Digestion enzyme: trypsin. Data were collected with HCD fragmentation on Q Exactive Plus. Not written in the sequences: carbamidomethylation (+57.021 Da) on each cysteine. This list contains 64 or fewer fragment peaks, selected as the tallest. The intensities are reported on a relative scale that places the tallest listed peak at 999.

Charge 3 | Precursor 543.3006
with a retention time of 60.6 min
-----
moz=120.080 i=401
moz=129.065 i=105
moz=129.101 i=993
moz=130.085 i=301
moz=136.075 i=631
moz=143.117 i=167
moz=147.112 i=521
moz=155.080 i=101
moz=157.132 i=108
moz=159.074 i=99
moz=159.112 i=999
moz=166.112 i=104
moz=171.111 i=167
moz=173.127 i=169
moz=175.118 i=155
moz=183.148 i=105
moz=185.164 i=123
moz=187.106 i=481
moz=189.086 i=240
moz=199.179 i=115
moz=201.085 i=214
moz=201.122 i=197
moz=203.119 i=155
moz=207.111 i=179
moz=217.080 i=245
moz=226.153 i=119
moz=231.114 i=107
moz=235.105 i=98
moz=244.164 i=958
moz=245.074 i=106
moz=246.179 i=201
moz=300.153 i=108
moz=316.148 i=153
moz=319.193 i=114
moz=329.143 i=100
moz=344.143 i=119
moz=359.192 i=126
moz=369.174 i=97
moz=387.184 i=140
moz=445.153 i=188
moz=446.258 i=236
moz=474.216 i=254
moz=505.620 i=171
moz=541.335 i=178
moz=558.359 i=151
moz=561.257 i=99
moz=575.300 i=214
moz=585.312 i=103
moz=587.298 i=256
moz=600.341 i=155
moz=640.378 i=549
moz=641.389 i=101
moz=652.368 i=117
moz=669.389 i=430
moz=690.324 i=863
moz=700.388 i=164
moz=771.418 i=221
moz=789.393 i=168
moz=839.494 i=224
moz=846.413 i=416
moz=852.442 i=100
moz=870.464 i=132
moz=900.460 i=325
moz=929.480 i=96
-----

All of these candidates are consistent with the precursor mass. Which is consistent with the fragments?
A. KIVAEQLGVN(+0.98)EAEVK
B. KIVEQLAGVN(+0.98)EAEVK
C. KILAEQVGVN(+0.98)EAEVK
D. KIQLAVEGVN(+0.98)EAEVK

KIVAEQLGVN(+0.98)EAEVK (A).

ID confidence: firm, 99%
Fragment annotation:
* 147.112 = y1
* 246.179 = y2
* 446.258 = y4
* 575.300 = y5
* 690.324 = y6
* 789.393 = y7
* 846.413 = y8
* 541.335 = b5
* 669.389 = b6
* 839.494 = b8
* 129.101 = y1-H2O
* 130.085 = y1-NH3
* 652.368 = b6-NH3
* 641.389 = a6
* 300.153 = internal VAE
* 329.143 = internal AEQ
* 344.143 = internal VN(+0.98)E
* 445.153 = internal N(+0.98)EAE